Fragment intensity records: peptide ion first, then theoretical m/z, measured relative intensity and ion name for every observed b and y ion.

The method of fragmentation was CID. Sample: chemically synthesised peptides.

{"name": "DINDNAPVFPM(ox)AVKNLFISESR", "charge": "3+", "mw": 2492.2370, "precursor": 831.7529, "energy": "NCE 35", "data": [[458.188, 2, "b4+"], [478.226, 1, "y4+"], [547.304, 1, "y9++"], [572.231, 2, "b5+"], [591.310, 2, "y5+"], [643.268, 13, "b6+"], [705.874, 1, "y12++"], [738.378, 3, "y6+"], [754.401, 14, "y13++"], [877.469, 2, "y15++"], [878.440, 2, "b16++"], [925.995, 100, "y16++"], [951.975, 1, "b17++"], [961.514, 23, "y17++"], [965.505, 1, "y8+"], [986.458, 2, "b9+"], [1018.535, 16, "y18++"], [1076.049, 11, "y19++"], [1116.554, 1, "b20++"], [1133.070, 23, "y20++"]]}

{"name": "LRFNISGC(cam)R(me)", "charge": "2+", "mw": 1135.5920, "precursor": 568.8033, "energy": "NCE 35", "data": [[189.135, 12, "y1+"], [270.192, 17, "b2+"], [349.165, 3, "y2+"], [366.214, 2, "b6++"], [394.724, 2, "b7++"], [406.187, 13, "y3+"], [417.261, 4, "b3+"], [434.211, 6, "y7++"], [474.740, 3, "b8++"], [493.219, 54, "y4+"], [512.261, 13, "y8++"], [531.304, 20, "b4+"], [606.303, 19, "y5+"], [644.388, 22, "b5+"], [720.346, 33, "y6+"], [731.420, 15, "b6+"], [788.441, 17, "b7+"], [867.414, 100, "y7+"], [948.472, 37, "b8+"]]}

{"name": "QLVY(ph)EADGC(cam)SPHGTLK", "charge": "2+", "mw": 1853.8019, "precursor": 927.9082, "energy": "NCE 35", "data": [[341.218, 4, "b3+"], [361.245, 5, "y3+"], [418.266, 13, "y4+"], [555.325, 8, "y5+"], [584.248, 3, "b4+"], [636.288, 2, "y12++"], [652.378, 34, "y6+"], [713.291, 6, "b5+"], [719.279, 4, "b12++"], [739.410, 46, "y7+"], [747.790, 5, "b13++"], [757.803, 13, "y13++"], [784.328, 7, "b6+"], [798.313, 12, "b14++"], [807.337, 28, "y14++"], [854.855, 8, "b15++"], [863.879, 10, "y15++"], [899.355, 37, "b7+"], [956.376, 100, "b8+"], [1071.489, 26, "y10+"], [1116.407, 9, "b9+"], [1142.526, 18, "y11+"], [1203.439, 10, "b10+"], [1271.568, 14, "y12+"], [1437.550, 2, "b12+"], [1514.598, 9, "y13+"], [1613.667, 2, "y14+"]]}

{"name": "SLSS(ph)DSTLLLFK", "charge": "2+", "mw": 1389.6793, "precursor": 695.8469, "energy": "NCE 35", "data": [[201.123, 8, "b2+"], [288.155, 18, "b3+"], [294.181, 62, "y2+"], [367.744, 14, "y6++"], [407.265, 87, "y3+"], [411.260, 8, "y7++"], [455.154, 4, "b4+"], [468.774, 4, "y8++"], [520.349, 66, "y4+"], [552.273, 38, "y9++"], [570.181, 26, "b5+"], [595.789, 10, "y10++"], [633.433, 59, "y5+"], [652.331, 39, "y11++"], [657.213, 34, "b6+"], [734.481, 34, "y6+"], [758.260, 1, "b7+"], [821.513, 56, "y7+"], [871.344, 7, "b8+"], [936.540, 30, "y8+"], [984.429, 17, "b9+"], [1097.513, 11, "b10+"], [1103.538, 2, "y9+"], [1190.570, 100, "y10+"], [1244.581, 17, "b11+"]]}